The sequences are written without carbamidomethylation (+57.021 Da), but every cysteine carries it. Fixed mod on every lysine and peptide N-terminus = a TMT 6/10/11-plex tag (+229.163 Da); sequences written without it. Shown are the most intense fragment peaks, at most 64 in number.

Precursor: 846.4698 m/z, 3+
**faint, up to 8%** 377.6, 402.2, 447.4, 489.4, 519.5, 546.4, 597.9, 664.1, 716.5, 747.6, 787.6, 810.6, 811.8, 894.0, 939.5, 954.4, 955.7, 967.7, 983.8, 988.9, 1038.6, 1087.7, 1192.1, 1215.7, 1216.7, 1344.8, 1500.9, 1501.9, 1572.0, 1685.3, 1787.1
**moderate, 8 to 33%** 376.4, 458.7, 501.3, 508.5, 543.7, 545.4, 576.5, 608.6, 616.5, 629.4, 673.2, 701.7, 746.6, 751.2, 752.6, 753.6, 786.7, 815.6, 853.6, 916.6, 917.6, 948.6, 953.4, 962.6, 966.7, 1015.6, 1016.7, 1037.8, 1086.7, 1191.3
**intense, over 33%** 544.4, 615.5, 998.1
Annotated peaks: 376.4 [y1+ +K]; 447.4 [y2+ +A]; 544.4 [y3+ +P]; 615.5 [y4+ +A]; 752.6 [y5+ +H]; 853.6 [y6+ +T]; 966.7 [y7+ +L]; 1037.8 [y8+ +A]; 519.5 [y8++]; 402.2 [b2+ +TA]; 501.3 [b3+ +V]; 629.4 [b4+ +Q]; 716.5 [b5+ +S]; 787.6 [b6+ +A]; 916.6 [b7+ +E]; 1015.6 [b8+ +V]; 1086.7 [b9+ +A]; 1215.7 [b10+ +E]; 608.6 [b10++]; 1344.8 [b11+ +E]; 673.2 [b11++]; 701.7 [b12++ +G]; 1500.9 [b13+ +V]; 751.2 [b13++]; 1572.0 [b14+ +A]; 786.7 [b14++]; 948.6 [y7-H2O+]; 664.1 [b11-H2O++]; 508.5 [y13+++ or b8++]; 953.4 [b17-H2O++ or b17-NH3++]; 545.4 [y3+ 13C]; 616.5 [y4+ 13C]; 753.6 [y5+ 13C]; 917.6 [b7+ 13C]; 967.7 [y7+ 13C]; 1016.7 [b8+ 13C]; 1038.6 [y8+ 13C]; 1087.7 [b9+ 13C]; 1216.7 [b10+ 13C]; 1501.9 [b13+ 13C]
Peptide: TAVQSAEVAEEGVALTHAPAK
Certainty: 99%
PTMs: only the fixed ones; Calculated monoisotopic mass: 2536.3903 Da; Precursor mass error: -1.1 ppm; Matched intensity: 68%; Cleavages seen: 19 of 20; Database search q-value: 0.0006; Residues the ladder does not order: T1-A2

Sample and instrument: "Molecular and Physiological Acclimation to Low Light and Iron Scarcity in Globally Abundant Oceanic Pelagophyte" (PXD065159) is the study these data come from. Sample species: Pelagomonas calceolata. Recorded for this sample: strain: CCMP1756; material: cells; medium: Aquil synthetic seawater; mixed conditions: iron replete, deplete and resupply at high and low light, day and night, plus pooled reference; fraction: 4. enzyme=trypsin. Peptides were fragmented with CID and the spectra were recorded on LTQ Orbitrap Velos. Fragment masses are of low resolution, good to about 0.5 m/z.